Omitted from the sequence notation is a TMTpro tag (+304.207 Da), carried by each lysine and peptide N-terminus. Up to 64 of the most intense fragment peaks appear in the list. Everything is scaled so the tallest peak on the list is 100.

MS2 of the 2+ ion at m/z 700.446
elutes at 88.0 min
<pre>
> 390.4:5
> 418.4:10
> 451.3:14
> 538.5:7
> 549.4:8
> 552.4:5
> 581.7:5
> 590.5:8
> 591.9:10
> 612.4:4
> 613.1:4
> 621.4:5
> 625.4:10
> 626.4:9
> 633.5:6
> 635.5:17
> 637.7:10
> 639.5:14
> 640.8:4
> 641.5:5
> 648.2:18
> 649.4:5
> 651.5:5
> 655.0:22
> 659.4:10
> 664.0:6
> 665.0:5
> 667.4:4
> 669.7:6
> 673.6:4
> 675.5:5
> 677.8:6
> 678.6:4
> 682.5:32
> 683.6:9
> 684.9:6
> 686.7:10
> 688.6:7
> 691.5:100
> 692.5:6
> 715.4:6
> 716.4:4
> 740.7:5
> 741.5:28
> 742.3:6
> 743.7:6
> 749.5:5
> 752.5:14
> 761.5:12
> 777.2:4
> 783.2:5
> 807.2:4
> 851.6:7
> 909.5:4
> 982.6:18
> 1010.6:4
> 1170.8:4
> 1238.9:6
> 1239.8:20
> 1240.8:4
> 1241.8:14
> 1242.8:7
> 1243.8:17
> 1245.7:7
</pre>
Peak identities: 451.3: y1 +K; 538.5: y2 +S; 639.5: y3 +T; 752.5: y4 +I; 851.6: y5 +V; 982.6: y6 +M; 418.4: b1 +I; 549.4: b2 +M; 761.5: b4 +VI; 621.4: y3-H2O; 390.4: a1; 691.5: prec-H2O++
Candidate: IMVITSK (0.98)
Matched intensity: 33%
Backbone bonds with an ion: 6 of 6
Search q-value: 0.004
Taxon: Drosophila melanogaster
Observed mass: 1398.877 Da
Order not fixed by the main ion series: none

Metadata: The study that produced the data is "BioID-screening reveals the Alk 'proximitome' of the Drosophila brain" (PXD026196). Sample organism: Drosophila melanogaster. The study maps proteins in proximity to the receptor tyrosine kinase Alk in the Drosophila larval brain by in vivo proximity labelling with BirA*, TurboID and miniTurbo fused to endogenous Alk via CRISPR/Cas9 knock-in. Biotinylated proteins were enriched on streptavidin and quantified by multiplexed TMTpro LC-MS/MS against control brains. The sample: material: larval brain; extract: streptavidin pull-down of biotinylated proteins. Digestion of the proteins employed trypsin. Tandem mass spectra were obtained on Orbitrap Fusion Lumos by means of CID fragmentation. The fragment scans are low resolution (about ±0.5 m/z).